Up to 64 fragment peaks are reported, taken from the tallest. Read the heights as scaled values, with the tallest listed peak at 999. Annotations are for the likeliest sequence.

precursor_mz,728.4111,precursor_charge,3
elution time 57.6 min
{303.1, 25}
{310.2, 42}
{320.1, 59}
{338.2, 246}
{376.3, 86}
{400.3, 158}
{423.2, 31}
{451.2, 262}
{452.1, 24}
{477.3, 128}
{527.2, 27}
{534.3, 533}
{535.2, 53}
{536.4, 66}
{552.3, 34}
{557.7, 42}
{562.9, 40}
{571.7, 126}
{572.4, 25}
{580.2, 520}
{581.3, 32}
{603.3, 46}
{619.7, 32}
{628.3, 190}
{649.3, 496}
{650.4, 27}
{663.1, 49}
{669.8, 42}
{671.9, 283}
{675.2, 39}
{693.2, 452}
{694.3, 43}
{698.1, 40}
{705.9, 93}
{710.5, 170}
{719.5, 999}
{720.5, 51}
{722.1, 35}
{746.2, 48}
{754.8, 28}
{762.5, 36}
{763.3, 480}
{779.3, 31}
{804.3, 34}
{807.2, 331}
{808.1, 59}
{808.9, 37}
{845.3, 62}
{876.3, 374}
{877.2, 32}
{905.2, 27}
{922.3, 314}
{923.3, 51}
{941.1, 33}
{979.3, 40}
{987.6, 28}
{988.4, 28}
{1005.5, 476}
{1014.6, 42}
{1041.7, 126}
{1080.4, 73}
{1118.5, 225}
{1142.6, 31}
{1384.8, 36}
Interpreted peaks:
y2 303.1
y6²⁺ 338.2
b3²⁺ 400.3
y8²⁺ 423.2
b6²⁺ 536.4
b7²⁺ 571.7
y6 675.2
y14²⁺ 693.2
b14²⁺ 876.3
b15²⁺ 941.1
b16²⁺ 1005.5
y10 1041.7
b7 1142.6
y14 1384.8
Sequence: [TMT6plex]-K[TMT6plex]PDGQSAPVGLVSGEQR [0.99]
Chemical formula: C88[13C]8H161N25[15N]2O30
Calculated mass: 2182.2112 Da
Precursor error: +0.1 ppm
Explained intensity: 25%
Bond coverage: 8 of 16
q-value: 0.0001
Source protein: DNA-directed RNA polymerase III subunit RPC5 (Polr3e, Q9CZT4)
Residues: 444-460
Taxon: Mus musculus
Observed mass: 2182.211 Da
Residues the ladder does not order: K1-D3, G4-S6, P8-V9, G10-L11, V12-G14

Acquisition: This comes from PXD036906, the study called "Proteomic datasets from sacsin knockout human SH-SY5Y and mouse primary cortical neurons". Organism(s): Mus musculus. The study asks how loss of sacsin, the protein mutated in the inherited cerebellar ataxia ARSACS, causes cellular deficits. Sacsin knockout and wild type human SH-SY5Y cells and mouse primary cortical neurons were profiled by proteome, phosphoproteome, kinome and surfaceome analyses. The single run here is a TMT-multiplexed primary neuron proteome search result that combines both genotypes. Enzymatic digestion was performed using trypsin. Precursors were fragmented using CID. Expect fragment mass errors of up to 0.5 m/z.